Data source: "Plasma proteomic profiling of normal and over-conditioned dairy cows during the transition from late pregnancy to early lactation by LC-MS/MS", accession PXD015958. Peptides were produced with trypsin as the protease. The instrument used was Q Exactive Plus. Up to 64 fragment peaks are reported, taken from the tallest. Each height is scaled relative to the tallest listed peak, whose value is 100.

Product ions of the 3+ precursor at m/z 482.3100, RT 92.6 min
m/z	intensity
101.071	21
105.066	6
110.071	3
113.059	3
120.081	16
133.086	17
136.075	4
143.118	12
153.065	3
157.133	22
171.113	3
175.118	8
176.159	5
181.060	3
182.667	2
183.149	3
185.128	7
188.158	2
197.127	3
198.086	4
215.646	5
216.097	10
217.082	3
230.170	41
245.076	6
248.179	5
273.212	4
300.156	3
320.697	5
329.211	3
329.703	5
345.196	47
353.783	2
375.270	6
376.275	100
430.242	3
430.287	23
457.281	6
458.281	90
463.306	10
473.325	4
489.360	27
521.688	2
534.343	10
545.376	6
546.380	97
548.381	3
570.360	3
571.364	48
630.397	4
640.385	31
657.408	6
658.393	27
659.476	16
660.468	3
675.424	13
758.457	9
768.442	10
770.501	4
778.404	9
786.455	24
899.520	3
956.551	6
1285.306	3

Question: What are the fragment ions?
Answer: 376.275 y1, 489.360 y2, 546.380 y3, 345.196 b1, 458.281 b2, 571.364 b3, 658.393 b4, 786.455 b5, 956.551 b7, 770.501 y5-NH3, 640.385 b4-H2O, 768.442 b5-H2O, 430.287 a2, 630.397 a4, 758.457 a5, 143.118 int. LG-CO, 171.113 int. LG, 198.086 int. SQ-H2O, 216.097 int. SQ, 101.071 immonium Q, 230.170 cleaved tag

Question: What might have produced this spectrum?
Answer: [TMT6plex]-DILSQLGIK[TMT6plex] 0.99

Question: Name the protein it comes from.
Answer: Serpin A3-7 (SERPINA3-7, A2I7N3), residues 322 to 330 (shared; other genes: 2).

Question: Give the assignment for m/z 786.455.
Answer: m/z 786.455 = b5; the first 5 residues (DILSQ), charge 1+.

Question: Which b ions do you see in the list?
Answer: b1, b2, b3, b4, b5 and b7.

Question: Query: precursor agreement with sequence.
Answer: Against the calculated m/z of 482.3095, the error is +1.0 ppm.